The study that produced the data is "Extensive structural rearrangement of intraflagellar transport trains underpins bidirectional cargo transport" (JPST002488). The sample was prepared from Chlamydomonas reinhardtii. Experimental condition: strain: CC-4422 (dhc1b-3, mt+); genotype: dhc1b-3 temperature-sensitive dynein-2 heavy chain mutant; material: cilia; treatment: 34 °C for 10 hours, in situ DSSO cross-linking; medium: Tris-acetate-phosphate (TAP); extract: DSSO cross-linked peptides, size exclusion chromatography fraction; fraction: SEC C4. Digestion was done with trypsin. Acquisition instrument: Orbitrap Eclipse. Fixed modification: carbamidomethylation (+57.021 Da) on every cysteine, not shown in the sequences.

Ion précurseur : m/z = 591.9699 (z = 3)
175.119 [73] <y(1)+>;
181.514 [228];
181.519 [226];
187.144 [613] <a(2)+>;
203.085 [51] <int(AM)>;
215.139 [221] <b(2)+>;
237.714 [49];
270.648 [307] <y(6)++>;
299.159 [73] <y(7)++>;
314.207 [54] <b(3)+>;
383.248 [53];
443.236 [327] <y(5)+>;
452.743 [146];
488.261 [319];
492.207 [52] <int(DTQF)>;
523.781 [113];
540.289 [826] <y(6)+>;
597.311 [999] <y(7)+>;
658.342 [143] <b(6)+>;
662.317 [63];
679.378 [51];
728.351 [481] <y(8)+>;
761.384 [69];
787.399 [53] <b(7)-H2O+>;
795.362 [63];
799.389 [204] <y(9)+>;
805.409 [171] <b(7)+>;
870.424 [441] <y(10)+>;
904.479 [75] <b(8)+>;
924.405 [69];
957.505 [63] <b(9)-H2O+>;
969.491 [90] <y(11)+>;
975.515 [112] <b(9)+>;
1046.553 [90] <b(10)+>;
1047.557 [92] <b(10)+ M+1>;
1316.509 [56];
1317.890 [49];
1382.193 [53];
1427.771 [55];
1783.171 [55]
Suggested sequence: TIVDTQFVAAMGPPGGGR
How sure: 99%
Monoisotopic mass: 1772.8880 Da
Precursor mass error: -0.0 ppm
Cleavages seen: 11 of 17
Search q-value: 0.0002
From protein: Uncharacterized protein (CHLRE_09g392282v5, A0A2K3DE97)
Residues: 2229-2246
Protein's organism: Chlamydomonas reinhardtii
Stretches of unproven order: T1-I2, D4-Q6, P14-G17